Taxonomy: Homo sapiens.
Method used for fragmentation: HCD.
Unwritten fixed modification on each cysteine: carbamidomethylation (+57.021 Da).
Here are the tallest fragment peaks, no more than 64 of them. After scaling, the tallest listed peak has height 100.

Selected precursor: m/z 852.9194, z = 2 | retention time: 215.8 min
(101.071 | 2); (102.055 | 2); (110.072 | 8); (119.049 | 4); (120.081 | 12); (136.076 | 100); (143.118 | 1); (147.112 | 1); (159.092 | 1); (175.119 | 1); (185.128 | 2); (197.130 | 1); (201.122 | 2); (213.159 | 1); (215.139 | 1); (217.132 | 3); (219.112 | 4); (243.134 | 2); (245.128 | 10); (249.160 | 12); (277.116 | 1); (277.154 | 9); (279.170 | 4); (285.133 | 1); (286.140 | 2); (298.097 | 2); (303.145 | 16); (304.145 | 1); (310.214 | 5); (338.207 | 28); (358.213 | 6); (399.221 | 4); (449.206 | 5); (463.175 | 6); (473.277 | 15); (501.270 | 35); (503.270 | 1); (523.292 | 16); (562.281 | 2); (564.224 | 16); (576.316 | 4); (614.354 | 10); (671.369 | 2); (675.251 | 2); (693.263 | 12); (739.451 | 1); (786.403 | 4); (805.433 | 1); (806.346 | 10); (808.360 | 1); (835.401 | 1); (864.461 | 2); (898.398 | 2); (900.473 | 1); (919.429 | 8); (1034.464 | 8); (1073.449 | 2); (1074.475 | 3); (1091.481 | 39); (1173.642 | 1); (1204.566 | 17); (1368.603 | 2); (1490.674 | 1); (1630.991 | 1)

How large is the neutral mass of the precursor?
1703.824 Da = 2 × (m/z − 1.00728).

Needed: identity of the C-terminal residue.
The residue is phenylalanine (F).

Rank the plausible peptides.
#1 [-17.0265]-QILYLGDLLETCHF | 0.99

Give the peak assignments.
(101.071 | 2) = immonium Q; (102.055 | 2) = immonium E; (110.072 | 8) = immonium H; (119.049 | 4) = unassigned; (120.081 | 12) = immonium F; (136.076 | 100) = immonium Y; (143.118 | 1) = unassigned; (147.112 | 1) = unassigned; (159.092 | 1) = unassigned; (175.119 | 1) = unassigned; (185.128 | 2) = unassigned; (197.130 | 1) = a2; (201.122 | 2) = unassigned; (213.159 | 1) = unassigned; (215.139 | 1) = int. LE-CO; (217.132 | 3) = unassigned; (219.112 | 4) = unassigned; (243.134 | 2) = int. LE; (245.128 | 10) = unassigned; (249.160 | 12) = int. LY-CO; (277.116 | 1) = unassigned; (277.154 | 9) = int. LY; (279.170 | 4) = unassigned; (285.133 | 1) = y2-H2O; (286.140 | 2) = int. LGD; (298.097 | 2) = int. CH; (303.145 | 16) = y2; (304.145 | 1) = unassigned; (310.214 | 5) = a3; (338.207 | 28) = b3; (358.213 | 6) = unassigned; (399.221 | 4) = int. LGDL; (449.206 | 5) = unassigned; (463.175 | 6) = y3; (473.277 | 15) = a4; (501.270 | 35) = b4; (503.270 | 1) = unassigned; (523.292 | 16) = unassigned; (562.281 | 2) = unassigned; (564.224 | 16) = y4; (576.316 | 4) = unassigned; (614.354 | 10) = b5; (671.369 | 2) = b6; (675.251 | 2) = y5-H2O; (693.263 | 12) = y5; (739.451 | 1) = unassigned; (786.403 | 4) = b7; (805.433 | 1) = unassigned; (806.346 | 10) = y6; (808.360 | 1) = unassigned; (835.401 | 1) = unassigned; (864.461 | 2) = unassigned; (898.398 | 2) = unassigned; (900.473 | 1) = unassigned; (919.429 | 8) = y7; (1034.464 | 8) = y8; (1073.449 | 2) = unassigned; (1074.475 | 3) = unassigned; (1091.481 | 39) = y9; (1173.642 | 1) = unassigned; (1204.566 | 17) = y10; (1368.603 | 2) = unassigned; (1490.674 | 1) = unassigned; (1630.991 | 1) = unassigned

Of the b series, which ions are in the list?
b3, b4, b5, b6 and b7.

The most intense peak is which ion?
m/z 136.076: immonium Y, the immonium ion of tyrosine.

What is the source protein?
Eukaryotic translation initiation factor 3 subunit K (EIF3K, Q9UBQ5), residues 101 to 114.

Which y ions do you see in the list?
y2, y3, y4, y5, y6, y7, y8, y9 and y10.